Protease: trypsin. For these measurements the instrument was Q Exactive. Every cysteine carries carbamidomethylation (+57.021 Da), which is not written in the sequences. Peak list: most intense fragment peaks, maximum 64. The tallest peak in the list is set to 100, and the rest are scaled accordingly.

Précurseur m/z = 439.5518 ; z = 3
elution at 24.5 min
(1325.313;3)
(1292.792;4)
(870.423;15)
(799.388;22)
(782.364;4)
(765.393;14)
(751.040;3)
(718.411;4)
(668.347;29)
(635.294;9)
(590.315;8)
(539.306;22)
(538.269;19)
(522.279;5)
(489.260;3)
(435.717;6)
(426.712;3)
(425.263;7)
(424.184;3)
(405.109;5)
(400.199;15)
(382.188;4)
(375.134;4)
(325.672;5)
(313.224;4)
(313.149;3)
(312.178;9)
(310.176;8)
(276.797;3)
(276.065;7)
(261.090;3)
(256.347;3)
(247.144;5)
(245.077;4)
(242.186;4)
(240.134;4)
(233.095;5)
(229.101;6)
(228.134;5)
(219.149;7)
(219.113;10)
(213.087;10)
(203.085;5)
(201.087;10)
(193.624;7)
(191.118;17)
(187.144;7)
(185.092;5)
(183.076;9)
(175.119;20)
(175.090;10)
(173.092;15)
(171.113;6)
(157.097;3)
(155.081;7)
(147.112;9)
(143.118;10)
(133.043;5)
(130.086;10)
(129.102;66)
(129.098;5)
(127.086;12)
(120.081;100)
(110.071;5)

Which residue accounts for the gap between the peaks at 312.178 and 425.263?
Gap 113.085: leucine or isoleucine (L/I), residue mass 113.084.

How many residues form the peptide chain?
11 residues.

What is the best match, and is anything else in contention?
EAVFAMENIHR (almost certain, 99%)

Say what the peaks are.
120.081 → immonium F
668.347 → y5
539.306 → y4
799.388 → y6
175.119 → y1
191.118 → int FA-CO
173.092 → a2
400.199 → y6^2
870.423 → y7
201.087 → b2
175.090 → int AM-CO
143.118 → int AV-CO
219.113 → int FA
312.178 → y2
183.076 → b2-H2O
219.149 → int VF-CO
425.263 → y3
171.113 → int AV
435.717 → y7^2
247.144 → int VF
233.095 → int ME-CO
203.085 → int AM
110.071 → immonium H
522.279 → y4-NH3
325.672 → y5-H2O^2
228.134 → int NI
375.134 → int MEN
782.364 → y6-NH3
426.712 → y7-H2O^2
261.090 → int ME

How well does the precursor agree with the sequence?
A theoretical m/z of 439.5520 puts the error at -0.6 ppm.

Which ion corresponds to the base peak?
The annotation at m/z 120.081 is immonium F, which stands for the immonium ion of phenylalanine.